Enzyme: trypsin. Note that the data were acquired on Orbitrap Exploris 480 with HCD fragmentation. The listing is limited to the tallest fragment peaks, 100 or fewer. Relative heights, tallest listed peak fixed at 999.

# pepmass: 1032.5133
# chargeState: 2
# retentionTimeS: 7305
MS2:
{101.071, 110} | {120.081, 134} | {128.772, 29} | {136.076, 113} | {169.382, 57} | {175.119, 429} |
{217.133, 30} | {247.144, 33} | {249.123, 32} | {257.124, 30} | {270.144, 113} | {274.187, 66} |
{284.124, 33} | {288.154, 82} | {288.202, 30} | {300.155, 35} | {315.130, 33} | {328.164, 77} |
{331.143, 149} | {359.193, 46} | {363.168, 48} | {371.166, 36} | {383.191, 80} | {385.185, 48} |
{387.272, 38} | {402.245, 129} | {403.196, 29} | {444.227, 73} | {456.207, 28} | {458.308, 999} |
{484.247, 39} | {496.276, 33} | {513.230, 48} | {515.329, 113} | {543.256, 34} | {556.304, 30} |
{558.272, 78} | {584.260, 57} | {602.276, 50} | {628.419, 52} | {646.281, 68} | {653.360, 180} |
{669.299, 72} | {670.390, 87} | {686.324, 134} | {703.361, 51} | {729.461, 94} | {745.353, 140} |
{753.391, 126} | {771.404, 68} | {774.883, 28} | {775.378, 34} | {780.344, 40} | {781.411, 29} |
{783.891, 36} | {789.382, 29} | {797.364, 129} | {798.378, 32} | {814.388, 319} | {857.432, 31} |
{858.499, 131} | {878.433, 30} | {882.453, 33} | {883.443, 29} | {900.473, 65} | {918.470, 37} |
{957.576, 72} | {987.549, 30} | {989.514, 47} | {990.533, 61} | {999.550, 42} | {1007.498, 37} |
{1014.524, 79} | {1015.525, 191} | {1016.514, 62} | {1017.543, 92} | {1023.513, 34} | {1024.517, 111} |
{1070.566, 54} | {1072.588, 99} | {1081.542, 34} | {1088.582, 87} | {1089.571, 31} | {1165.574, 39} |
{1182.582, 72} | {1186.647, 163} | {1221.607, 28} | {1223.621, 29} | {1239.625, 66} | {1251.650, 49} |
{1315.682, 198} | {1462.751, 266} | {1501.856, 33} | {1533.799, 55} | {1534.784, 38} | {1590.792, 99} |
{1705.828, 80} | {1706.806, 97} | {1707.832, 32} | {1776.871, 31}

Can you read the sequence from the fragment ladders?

In neutral form, the 2+ precursor at m/z 1032.5133 has a mass of 2063.012 Da.

The y series is read from the C-terminus and starts from water plus a proton (19.018):
y1 175.119: +156.101 = R
y2 274.187: +99.068 = V
y3 402.245: +128.058 = Q
y4 515.329: +113.084 = L/I
y5 628.419: +113.090 = L/I
y6 729.461: +101.042 = T
y7 858.499: +129.038 = E
y8 957.576: +99.077 = V
y9 1072.588: +115.012 = D
y10 1186.647: +114.059 = N
y11 1315.682: +129.035 = E
y12 1462.751: +147.069 = F
y13 1533.799: +71.048 = A
y15 1705.828: +172.029 = a gap that may be D + G (this step gives no order)
y16 1776.871: +71.043 = A
Remainder from the last y ion to MH+: 287.15 = a gap that may be M + R (this step gives no order)

b series, reading in from the N-terminus, initial value a proton (1.007):
b 288.154: +287.147 = a gap that may be M + R, or T + W (this step gives no order)
b 359.193: +71.039 = A
b 602.276: +243.083 = a gap that may be D + Q, or E + N, or G + W (this step gives no order)

From these steps alone: [287.147]A[172.029]AFENDVETLLQVR. L = Leu or Ile.

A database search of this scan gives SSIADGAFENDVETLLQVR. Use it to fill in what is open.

SSI weighs 287.148, for the gap of 287.147.
DG weighs 172.048, for the gap of 172.029.
Total: 2063.017 Da calculated, 2063.012 Da from the precursor.

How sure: 0.99
Fragment assignments: 175.119 = y1; 274.187 = y2; 402.245 = y3; 515.329 = y4; 628.419 = y5; 729.461 = y6; 858.499 = y7; 957.576 = y8; 1072.588 = y9; 1186.647 = y10; 1315.682 = y11; 1462.751 = y12; 1533.799 = y13; 1705.828 = y15; 1776.871 = y16; 288.154 = b3; 359.193 = b4; 602.276 = b7; 270.144 = b3-18; 456.207 = b5-18; 513.230 = b6-18; 584.260 = b7-18; 1023.513 = p-18^2; 300.155 = int. IAD; 315.130 = int. ADGA; 101.071 = immonium Q; 120.081 = immonium F